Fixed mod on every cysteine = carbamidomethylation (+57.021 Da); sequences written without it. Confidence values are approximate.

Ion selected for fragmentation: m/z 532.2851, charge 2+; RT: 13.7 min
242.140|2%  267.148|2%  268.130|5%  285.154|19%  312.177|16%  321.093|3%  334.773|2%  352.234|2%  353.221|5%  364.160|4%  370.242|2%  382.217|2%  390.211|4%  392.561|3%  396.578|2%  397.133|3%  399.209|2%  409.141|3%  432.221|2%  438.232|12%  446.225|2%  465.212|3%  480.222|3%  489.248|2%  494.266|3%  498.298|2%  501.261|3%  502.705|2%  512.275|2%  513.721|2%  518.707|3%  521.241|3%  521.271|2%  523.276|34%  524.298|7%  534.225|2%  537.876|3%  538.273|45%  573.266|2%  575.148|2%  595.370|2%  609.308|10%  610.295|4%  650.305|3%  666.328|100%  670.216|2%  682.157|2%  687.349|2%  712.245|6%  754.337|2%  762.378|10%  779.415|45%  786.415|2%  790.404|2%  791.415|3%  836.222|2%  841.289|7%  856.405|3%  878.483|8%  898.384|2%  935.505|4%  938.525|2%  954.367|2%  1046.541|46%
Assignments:
  312.18 y2 +HR
  538.27 y4 +PE
  609.31 y5 +A
  666.33 y6 +G
  779.42 y7 +I
  390.21 y7++
  878.48 y8 +V
  935.51 y9 +G
  285.15 b3 +QGV
  521.24 y4-NH3
  268.13 b3-NH3
  438.23 b5-NH3
  523.28 precursor-H2O++
  364.16 PEH internal
Putative IDs:
1. QGVIGAPEHR, 99%
Modified residues: none
Mass error: -1.3 ppm
Explained intensity: 62%
Bond coverage: 7 of 9
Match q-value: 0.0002
Neutral mass: 1062.556 Da
Order not fixed by the main ion series: P7-E8, H9-R10

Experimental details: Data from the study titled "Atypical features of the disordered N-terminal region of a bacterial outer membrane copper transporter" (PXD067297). The sample derives from Caulobacter vibrioides NA1000. Experimental condition: strain: NA1000; medium: PYE. Proteolysis: trypsin. The instrument used was timsTOF Pro.